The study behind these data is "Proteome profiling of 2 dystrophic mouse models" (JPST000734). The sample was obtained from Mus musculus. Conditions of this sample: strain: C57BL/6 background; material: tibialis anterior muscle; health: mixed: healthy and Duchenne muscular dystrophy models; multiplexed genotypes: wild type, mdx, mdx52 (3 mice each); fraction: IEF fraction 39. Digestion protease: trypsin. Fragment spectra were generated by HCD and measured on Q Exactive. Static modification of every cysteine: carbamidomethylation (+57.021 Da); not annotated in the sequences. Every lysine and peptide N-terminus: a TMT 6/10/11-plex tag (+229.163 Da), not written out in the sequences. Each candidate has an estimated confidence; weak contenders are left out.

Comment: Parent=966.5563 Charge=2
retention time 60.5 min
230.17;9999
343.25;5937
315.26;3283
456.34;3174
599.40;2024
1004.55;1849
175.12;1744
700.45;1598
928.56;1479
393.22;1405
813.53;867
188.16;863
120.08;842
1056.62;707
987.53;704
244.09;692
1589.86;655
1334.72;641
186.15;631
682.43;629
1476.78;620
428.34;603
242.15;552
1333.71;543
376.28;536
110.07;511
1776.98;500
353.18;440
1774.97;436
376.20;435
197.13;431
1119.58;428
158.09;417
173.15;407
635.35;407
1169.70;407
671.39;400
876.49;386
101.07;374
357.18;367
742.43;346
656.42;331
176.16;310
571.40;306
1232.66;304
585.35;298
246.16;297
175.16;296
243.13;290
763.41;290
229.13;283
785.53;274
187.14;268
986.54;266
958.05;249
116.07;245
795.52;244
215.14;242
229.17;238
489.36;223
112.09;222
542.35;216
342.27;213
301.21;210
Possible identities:
1. LLE[+14.0157]TIDQLQLEFAR (very likely, 90%)
Mods: methylation on E3
Formula: C85[13C]4H147N20[15N]O26
Calculated monoisotopic mass: 1931.0931 Da
Error: +2.6 ppm
Backbone bonds with an ion: 12 of 13
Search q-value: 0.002
Order taken from the database: L10-E11
Ion assignments: Imm-Q (101.07), Imm-R-NH3 (112.09), Imm-F (120.08), y(1)-NH3 (158.09), y(1) (175.12), int TI-CO (187.14), int TI-H2O (197.13), int TI (215.14), y(2)-NH3 (229.13), intact tag (230.17), int QL (242.15), int LE (243.13), int DQ (244.09), y(2) (246.16), a(1) (315.26), b(1) (343.25), int IDQ (357.18), y(3)-NH3 (376.20), y(3) (393.22), a(2) (428.34), b(2) (456.34), a(3) (571.40), b(3) (599.40), y(5) (635.35), b(4)-H2O (682.43), b(4) (700.45), y(6) (763.41), a(5) (785.53), b(5)-H2O (795.52), b(5) (813.53), y(7) (876.49), b(6) (928.56), parent-NH3(2+) (958.05), y(8)-H2O (986.54), y(8)-NH3 (987.53), y(8) (1004.55), b(7) (1056.62), y(9) (1119.58), b(8) (1169.70), y(10) (1232.66), y(11) (1333.71), y(11) isotope (1334.72), y(12) (1476.78), y(13) (1589.86)